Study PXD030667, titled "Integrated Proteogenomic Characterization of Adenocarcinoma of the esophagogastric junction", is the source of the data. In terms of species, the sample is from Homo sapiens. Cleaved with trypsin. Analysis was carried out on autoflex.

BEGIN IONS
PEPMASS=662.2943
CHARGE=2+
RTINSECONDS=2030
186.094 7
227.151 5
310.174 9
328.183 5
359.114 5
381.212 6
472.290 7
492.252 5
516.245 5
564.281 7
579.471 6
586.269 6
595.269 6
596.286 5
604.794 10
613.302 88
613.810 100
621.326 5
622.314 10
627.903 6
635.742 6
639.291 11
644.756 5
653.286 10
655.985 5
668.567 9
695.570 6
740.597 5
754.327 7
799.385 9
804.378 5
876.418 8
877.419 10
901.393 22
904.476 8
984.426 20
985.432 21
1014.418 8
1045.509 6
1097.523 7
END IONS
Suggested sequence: KLT[Phospho]FDEEAYK
Match probability: 99%
Also possible: none close
Mods: phosphorylation on T3 | Monoisotopic mass: 1322.5795 Da | Bonds covered: 5 of 9 | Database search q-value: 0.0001 | Protein: Protein HTATIP2 (HTATIP2, Q9BUP3) | Protein's organism: Homo sapiens | Residues whose order the peaks leave open: K1-T3, Y9-K10
Ion assignments:
310.174 y2
381.212 y3
472.290 b4-H3PO4
492.252 y4-H2O
613.302 parent-H3PO4++
639.291 y5
653.286 parent-H2O++
754.327 y6
901.393 y7
984.426 y8-H3PO4
985.432 y8-H3PO4 isotope
1014.418 b8
1097.523 y9-H3PO4